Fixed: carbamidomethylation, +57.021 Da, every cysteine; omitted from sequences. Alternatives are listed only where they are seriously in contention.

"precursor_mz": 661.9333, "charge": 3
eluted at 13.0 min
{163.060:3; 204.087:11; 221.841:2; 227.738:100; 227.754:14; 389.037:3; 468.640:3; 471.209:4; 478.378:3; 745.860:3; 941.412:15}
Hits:
1. MTSFSTSAQCSTSDSACR - low
Neutral mass: 1982.778 Da
What each peak is:
- 941.412: b9

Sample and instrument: The digest was prepared with trypsin. Precursors were fragmented using HCD.